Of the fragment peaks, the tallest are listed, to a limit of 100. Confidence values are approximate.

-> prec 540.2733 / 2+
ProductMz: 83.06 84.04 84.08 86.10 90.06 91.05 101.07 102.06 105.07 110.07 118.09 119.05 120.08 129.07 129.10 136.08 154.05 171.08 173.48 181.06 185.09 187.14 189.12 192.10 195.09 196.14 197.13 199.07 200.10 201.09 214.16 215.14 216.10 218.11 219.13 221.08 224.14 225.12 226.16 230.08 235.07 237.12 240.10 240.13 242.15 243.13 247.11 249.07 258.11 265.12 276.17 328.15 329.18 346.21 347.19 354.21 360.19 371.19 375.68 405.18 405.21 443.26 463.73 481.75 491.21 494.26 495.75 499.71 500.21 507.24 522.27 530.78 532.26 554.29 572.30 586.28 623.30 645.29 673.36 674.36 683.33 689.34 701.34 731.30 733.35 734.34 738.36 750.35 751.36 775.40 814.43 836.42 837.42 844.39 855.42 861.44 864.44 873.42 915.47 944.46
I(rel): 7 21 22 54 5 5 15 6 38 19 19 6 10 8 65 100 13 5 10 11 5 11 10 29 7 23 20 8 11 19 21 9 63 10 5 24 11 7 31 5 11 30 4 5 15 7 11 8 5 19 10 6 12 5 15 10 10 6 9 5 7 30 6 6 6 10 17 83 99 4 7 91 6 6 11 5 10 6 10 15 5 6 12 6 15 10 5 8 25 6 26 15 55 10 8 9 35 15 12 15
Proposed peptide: SQIQEFKEA
How sure: 0.99
Mods: none
Chemical formula: C47H74N12O17
Theoretical neutral mass: 1078.5295 Da
Backbone bonds with an ion: 7 of 8
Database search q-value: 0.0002
Observed mass: 1078.532 Da
Peak assignments: 84.04 = imm(E-H2O); 84.08 = imm(K-NH3); 86.10 = imm(L/I); 90.06 = y1; 101.07 = imm(Q); 102.06 = imm(E); 120.08 = imm(F); 199.07 = b2-NH3; 201.09 = y2-H2O; 216.10 = b2; 329.18 = b3; 347.19 = y3; 494.26 = y4; 495.75 = b8(2+); 586.28 = b5; 623.30 = y5; 733.35 = b6; 734.34 = y6-NH3; 751.36 = y6; 861.44 = b7; 864.44 = y7
Likely also present: YTLEEPKQA [z=2] - 218.11 = y2; 265.12 = b2; 346.21 = y3; 443.26 = y4; 507.24 = b4; 572.30 = y5; 701.34 = y6; 814.43 = y7

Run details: Sampled organism(s): Homo sapiens. Recorded for this sample: run type: fraction series; strain: SK-N-MC expressing HLA-A*02:01; material: cells; health: Ewing sarcoma; treatment: interferon gamma; dose: 100 IU/mL; time: 24 h; extract: HLA class I peptides (bb7.2 immunoprecipitation); fraction: 2. The peptides went into the measurement without being digested by a protease. Measured on Orbitrap Fusion (HCD).